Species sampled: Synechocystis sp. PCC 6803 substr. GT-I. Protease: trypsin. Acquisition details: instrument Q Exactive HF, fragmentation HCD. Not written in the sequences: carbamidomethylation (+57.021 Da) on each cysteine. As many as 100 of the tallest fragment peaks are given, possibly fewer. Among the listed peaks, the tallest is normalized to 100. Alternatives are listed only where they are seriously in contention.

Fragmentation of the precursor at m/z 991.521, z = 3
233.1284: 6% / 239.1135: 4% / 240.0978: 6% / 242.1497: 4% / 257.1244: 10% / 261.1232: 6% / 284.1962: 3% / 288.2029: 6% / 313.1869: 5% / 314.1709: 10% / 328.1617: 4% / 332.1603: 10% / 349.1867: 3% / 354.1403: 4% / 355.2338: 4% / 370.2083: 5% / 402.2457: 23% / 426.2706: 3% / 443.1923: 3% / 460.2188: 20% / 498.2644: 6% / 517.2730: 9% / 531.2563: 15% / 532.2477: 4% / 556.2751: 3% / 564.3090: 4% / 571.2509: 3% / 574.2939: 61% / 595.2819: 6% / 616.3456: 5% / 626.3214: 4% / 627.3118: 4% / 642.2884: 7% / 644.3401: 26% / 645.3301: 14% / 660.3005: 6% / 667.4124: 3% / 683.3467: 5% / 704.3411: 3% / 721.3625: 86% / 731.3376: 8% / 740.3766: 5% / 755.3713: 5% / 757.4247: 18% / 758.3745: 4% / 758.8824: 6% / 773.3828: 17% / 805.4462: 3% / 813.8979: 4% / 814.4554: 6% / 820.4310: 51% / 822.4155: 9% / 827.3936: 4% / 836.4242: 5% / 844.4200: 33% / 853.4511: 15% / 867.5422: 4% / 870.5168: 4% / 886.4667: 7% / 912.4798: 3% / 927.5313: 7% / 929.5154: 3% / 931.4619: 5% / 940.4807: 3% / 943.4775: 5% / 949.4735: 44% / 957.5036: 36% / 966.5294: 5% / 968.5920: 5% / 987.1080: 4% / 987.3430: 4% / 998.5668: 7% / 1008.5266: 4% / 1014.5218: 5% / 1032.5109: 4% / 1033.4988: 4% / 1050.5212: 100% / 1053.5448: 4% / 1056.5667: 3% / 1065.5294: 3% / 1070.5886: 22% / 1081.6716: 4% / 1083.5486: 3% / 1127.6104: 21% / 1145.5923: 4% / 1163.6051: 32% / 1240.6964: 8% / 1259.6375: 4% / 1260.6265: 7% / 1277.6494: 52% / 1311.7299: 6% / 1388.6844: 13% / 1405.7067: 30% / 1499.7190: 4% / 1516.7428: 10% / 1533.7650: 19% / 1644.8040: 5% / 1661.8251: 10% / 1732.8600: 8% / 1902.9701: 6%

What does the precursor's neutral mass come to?
The value is 2971.541 Da, the product of (m/z − 1.00728) and 3.

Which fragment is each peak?
288.2029  y2
402.2457  y3
517.2730  y4
721.3625  y6
820.4310  y7
949.4735  y8
1050.5212  y9
1163.6051  y10
1277.6494  y11
1405.7067  y12
1533.7650  y13
1661.8251  y14
1732.8600  y15
1902.9701  y17
1008.5266  y18++
314.1709  b3
645.3301  b6
773.3828  b7
844.4200  b8
957.5036  b9
1070.5886  b10
1127.6104  b11
1240.6964  b12
1311.7299  b13
704.3411  y6-NH3
931.4619  y8-H2O
1032.5109  y9-H2O
1033.4988  y9-NH3
1145.5923  y10-H2O
1259.6375  y11-H2O
1260.6265  y11-NH3
1388.6844  y12-NH3
1516.7428  y13-NH3
758.3745  y13-H2O++
1644.8040  y14-NH3
822.4155  y14-H2O++
943.4775  y17-NH3++
1056.5667  y19-NH3++
556.2751  b5-H2O
627.3118  b6-H2O
755.3713  b7-H2O
827.3936  b8-NH3
940.4807  b9-NH3
233.1284  internal PY-CO
242.1497  internal GLA
257.1244  internal QQ
261.1232  internal PY
313.1869  internal QAL
328.1617  internal AQQ
332.1603  internal PYA
355.2338  internal ALIG
370.2083  internal GLAQ
426.2706  internal QALI
460.2188  internal PYAQ
531.2563  internal PYAQA
644.3401  internal PYAQAL
758.8824  y13-H2O++ M+1

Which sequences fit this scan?
IAEPYAQALIGLAQQQNLTEVFGDNLR [firm, 99%]
Likely co-fragmented peptide: ALVQEIM(ox)VITPAIANLIR, charge 2, m/z 991.08; its peaks: b3 284.1962, y8 867.5422, y9 968.5920, y10 1081.6716